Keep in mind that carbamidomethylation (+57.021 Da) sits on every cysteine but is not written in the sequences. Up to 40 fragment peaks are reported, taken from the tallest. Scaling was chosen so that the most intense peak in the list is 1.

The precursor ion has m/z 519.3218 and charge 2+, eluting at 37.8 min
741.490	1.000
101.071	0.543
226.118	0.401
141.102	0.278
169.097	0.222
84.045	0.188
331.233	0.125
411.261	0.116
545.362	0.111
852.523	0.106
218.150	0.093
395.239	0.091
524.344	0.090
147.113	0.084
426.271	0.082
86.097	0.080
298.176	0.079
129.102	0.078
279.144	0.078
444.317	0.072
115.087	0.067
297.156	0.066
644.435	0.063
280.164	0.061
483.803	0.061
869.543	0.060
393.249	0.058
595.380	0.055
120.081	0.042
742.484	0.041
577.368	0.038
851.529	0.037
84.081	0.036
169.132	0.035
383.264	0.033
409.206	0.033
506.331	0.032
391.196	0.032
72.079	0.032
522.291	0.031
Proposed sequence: APQPVTILAK [firm, 99%]
Molecular formula: C48H84N12O13; Calculated mass: 1036.6281 Da; Precursor error: +0.9 ppm; Share of listed intensity explained: 89%; Protein match: PRISE-like Rossmann-fold domain-containing protein (SMACR_01570, A0A8S8ZZ94); Species: Sordaria macrospora; Order not fixed by the main ion series: none
Fragment annotation: 147.113 [y1], 218.150 [y2], 331.233 [y3], 444.317 [y4], 545.362 [y5], 644.435 [y6], 741.490 [y7], 869.543 [y8], 483.803 [y9++], 169.097 [b2], 297.156 [b3], 129.102 [y1-H2O], 851.529 [y8-H2O], 852.523 [y8-NH3], 426.271 [y8-H2O++], 279.144 [b3-H2O], 141.102 [a2], 226.118 [int(PQ)], 280.164 [int(PVT-H2O)], 298.176 [int(PVT)], 411.261 [int(PVTI)], 524.344 [int(PVTIL)], 595.380 [int(PVTILA)], 72.079 [imm. V], 84.045 [imm. Q-NH3], 84.081 [imm. K-NH3], 86.097 [imm. L/I], 101.071 [imm. Q]

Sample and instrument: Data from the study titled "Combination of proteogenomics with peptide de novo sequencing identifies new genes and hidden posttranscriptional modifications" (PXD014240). The sample material stems from Sordaria macrospora. The protein sample was treated with trypsin for digestion.